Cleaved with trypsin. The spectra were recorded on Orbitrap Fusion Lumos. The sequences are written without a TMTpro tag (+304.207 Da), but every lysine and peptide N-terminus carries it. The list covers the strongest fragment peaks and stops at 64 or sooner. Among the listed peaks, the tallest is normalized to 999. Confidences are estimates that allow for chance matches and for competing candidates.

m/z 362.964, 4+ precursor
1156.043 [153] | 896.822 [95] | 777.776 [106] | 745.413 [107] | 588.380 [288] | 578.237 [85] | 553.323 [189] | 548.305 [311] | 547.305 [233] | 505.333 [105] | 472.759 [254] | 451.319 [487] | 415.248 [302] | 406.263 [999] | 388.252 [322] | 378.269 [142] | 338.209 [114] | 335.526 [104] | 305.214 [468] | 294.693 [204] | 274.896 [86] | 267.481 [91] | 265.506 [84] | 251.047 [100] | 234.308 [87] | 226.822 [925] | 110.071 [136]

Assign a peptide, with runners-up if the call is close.
#1 TVDGPSHK	99%

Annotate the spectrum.
110.071 -> imm. H | 294.693 -> y2++ | 305.214 -> whole tag | 338.209 -> y3++ | 378.269 -> a1 | 406.263 -> b1 | 415.248 -> y5++ | 451.319 -> y1 | 472.759 -> y6++ | 505.333 -> b2 | 588.380 -> y2

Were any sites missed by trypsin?
None.